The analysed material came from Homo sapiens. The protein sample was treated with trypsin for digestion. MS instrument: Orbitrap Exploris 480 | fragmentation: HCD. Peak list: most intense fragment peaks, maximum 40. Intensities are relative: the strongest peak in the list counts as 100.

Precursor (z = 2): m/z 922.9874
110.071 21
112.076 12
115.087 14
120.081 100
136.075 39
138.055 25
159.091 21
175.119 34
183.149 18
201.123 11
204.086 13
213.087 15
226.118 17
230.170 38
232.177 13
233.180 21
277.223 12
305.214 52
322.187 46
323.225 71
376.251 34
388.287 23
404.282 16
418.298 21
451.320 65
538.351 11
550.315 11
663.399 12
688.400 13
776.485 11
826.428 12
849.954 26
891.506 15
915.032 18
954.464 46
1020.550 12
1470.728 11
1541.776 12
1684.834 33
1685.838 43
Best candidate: (tmtpro)-ASSIIDELFQDRF
Probability correct: 0.99
Molecular formula: C77[13C]7H130N18[15N]2O26
Calculated mass: 1843.9641 Da
Mass error: -2.1 ppm
Share of listed intensity explained: 33%
Backbone bonds with an ion: 7 of 12
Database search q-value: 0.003
Protein: Clusterin (CLU, P10909)
Protein positions: 183-195
Precursor neutral mass: 1843.960 Da
Ions assigned: y2 at 322.187, y7 at 954.464, b1 at 376.251, b3 at 550.315, b4 at 663.399, b5 at 776.485, b6 at 891.506, b7 at 1020.550, immonium F at 120.081, tag ion at 305.214